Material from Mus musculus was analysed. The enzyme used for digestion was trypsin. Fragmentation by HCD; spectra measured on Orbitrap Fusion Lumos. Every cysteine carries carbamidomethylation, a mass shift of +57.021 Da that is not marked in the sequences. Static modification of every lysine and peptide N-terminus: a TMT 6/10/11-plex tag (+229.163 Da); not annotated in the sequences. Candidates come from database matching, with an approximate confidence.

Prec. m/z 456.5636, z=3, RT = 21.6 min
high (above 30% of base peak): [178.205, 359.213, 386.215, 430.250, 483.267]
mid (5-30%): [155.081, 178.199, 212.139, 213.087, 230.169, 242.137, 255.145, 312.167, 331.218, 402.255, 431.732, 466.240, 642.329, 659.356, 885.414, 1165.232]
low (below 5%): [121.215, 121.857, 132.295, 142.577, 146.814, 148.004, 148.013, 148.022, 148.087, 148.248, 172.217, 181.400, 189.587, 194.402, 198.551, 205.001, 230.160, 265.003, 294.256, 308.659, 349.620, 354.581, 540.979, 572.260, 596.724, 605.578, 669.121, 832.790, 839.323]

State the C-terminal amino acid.
Arginine, symbol R.

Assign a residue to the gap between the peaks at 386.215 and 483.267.
A residue mass of 97.053, that of proline (P), matches the observed gap of 97.052.

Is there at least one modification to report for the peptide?
No, there is none to report.

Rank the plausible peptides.
- EAPDQDPGGPR | secure

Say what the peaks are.
155.08 (internal PG), 213.09 (internal PD), 230.17 (cleaved tag), 242.14 (y(5)++), 255.15 (y(2)-NH3), 312.17 (y(3)-NH3), 331.22 (a(1)), 359.21 (b(1)), 386.22 (y(4)), 402.26 (a(2)), 430.25 (b(2)), 466.24 (y(5)-NH3), 483.27 (y(5)), 642.33 (b(4)), 885.41 (b(6))

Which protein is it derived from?
tRNA-dihydrouridine(20) synthase [NAD(P)+]-like (Dus2, Q9D7B1), residues 454 to 464.

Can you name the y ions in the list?
y4 and y5.

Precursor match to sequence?
The calculated m/z is 456.5633, so the error is +0.7 ppm.

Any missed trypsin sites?
None were missed.